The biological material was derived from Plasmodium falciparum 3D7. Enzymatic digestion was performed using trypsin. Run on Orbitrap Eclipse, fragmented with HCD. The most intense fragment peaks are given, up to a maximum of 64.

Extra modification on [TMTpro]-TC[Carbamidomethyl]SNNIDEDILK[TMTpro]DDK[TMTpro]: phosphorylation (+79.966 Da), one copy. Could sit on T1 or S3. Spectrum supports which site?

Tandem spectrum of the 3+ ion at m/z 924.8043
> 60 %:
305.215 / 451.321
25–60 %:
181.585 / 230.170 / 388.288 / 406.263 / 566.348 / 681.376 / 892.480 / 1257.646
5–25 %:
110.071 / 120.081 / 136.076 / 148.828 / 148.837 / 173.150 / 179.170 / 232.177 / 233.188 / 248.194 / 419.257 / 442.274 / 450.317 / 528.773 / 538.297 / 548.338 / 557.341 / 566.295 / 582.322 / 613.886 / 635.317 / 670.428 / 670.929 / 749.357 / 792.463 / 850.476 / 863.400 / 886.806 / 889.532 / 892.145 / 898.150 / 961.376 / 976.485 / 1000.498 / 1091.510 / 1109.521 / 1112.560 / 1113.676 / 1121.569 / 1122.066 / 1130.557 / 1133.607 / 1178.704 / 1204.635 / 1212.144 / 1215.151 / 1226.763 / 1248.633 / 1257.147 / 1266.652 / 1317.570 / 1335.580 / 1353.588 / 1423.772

When tested against b1+ at 406.263 and b2+ at 566.295, the placement at S3 holds and the placement at T1 does not. It is on S3, making the peptide [TMTpro]-TC[Carbamidomethyl]S[Phospho]NNIDEDILK[TMTpro]DDK[TMTpro].

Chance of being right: 0.99
Identified fragments: 305.215 -> tag ion, 406.263 -> b1+, 451.321 -> y1+, 538.297 -> a2+, 548.338 -> y2-H2O+, 557.341 -> y4++, 566.295 -> b2+, 566.348 -> y2+, 613.886 -> y5++, 635.317 -> b3-H3PO4+, 670.428 -> y6++, 670.929 -> y6++ iso1, 681.376 -> y3+, 749.357 -> b4-H3PO4+, 792.463 -> y8++, 863.400 -> b5-H3PO4+, 892.145 -> precursor-H3PO4+++, 892.480 -> precursor-H3PO4+++ iso1, 961.376 -> b5+, 976.485 -> b6-H3PO4+, 1091.510 -> b7-H3PO4+, 1112.560 -> b14-H3PO4++, 1113.676 -> y4+, 1226.763 -> y5+, 1335.580 -> b9-H3PO4+